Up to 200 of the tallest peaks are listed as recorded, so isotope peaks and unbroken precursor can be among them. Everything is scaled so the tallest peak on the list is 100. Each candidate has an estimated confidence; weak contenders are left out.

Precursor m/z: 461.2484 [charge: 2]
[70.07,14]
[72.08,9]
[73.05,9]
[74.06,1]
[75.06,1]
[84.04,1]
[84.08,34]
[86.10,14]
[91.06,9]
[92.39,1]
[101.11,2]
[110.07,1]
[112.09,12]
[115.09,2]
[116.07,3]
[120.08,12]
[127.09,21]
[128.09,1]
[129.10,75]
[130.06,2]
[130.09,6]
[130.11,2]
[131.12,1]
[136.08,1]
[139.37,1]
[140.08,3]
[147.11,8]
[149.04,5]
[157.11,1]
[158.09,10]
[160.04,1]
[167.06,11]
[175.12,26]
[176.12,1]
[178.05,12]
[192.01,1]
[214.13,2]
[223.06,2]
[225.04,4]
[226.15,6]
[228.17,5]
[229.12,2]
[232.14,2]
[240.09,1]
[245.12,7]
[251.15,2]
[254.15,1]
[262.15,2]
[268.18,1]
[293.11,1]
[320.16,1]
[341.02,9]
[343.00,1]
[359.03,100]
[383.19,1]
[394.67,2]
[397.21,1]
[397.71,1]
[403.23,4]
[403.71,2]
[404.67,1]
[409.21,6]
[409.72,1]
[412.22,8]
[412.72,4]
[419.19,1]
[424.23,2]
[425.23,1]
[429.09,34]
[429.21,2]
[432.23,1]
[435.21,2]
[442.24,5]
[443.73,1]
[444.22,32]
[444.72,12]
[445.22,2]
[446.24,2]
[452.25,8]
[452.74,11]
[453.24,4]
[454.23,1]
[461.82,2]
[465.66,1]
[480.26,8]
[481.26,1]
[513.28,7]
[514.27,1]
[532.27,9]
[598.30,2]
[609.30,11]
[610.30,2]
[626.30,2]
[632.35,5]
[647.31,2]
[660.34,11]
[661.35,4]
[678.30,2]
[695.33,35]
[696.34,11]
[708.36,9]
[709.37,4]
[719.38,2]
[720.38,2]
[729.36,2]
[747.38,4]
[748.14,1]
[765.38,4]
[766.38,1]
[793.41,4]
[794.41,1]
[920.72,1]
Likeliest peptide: (cam)-RVEAFSR 0.50
Annotation:
- 72.08: imm. V
- 84.04: imm. E-H2O
- 112.09: imm. R-NH3
- 120.08: imm. F
- 157.11: y1-H2O
- 158.09: y1-NH3
- 175.12: y1
- 176.12: y1 isotope
- 214.13: b1
- 245.12: y2-NH3
- 409.21: y3
- 424.23: b3-H2O
- 425.23: b3-H2O isotope
- 442.24: b3
- 452.25: p-H2O++
- 480.26: y4
- 481.26: y4 isotope
- 513.28: b4
- 609.30: y5
- 610.30: y5 isotope
- 632.35: a5
- 660.34: b5
- 661.35: b5 isotope
- 708.36: y6
- 709.37: y6 isotope
- 729.36: b6-H2O
- 747.38: b6

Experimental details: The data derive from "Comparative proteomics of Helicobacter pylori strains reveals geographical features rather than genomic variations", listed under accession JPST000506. Sample conditions: organism: Helicobacter pylori. Protease for the digest: trypsin.